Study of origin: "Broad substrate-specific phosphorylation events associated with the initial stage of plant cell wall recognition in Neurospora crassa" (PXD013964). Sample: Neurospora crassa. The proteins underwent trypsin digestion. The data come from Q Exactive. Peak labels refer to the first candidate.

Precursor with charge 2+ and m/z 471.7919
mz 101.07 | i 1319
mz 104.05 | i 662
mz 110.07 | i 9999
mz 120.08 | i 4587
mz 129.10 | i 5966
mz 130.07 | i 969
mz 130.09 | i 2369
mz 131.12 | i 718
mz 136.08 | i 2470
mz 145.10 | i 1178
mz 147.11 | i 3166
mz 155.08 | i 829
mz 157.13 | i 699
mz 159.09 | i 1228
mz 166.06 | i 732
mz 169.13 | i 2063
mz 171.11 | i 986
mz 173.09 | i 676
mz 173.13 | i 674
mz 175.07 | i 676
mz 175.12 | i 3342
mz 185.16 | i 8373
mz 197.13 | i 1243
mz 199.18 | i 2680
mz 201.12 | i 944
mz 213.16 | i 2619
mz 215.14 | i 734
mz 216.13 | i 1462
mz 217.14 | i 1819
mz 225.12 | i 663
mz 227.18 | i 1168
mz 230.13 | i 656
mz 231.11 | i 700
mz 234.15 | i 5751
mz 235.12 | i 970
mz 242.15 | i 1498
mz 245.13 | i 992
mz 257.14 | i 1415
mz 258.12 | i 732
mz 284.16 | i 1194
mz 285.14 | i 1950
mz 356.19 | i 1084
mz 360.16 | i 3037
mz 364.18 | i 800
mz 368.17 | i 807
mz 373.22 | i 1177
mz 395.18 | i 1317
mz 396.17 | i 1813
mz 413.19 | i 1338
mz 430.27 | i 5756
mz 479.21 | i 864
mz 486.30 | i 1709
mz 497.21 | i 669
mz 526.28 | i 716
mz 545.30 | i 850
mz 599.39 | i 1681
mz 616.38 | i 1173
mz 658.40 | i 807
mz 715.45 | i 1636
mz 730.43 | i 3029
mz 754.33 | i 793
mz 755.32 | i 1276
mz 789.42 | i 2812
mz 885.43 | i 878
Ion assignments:
mz,ion
175.12,y1
373.22,y3
486.30,y4
599.39,y5
730.43,y6
213.16,b2
356.19,y3-NH3
185.16,a2
104.05,imm. M
Putative IDs:
#1 VLMILPTR | 99%
PTMs: none | Share of listed intensity explained: 20% | From protein: U3 small nucleolar RNA-associated protein 25 (utp25, Q9P749) | Measured neutral mass: 941.569 Da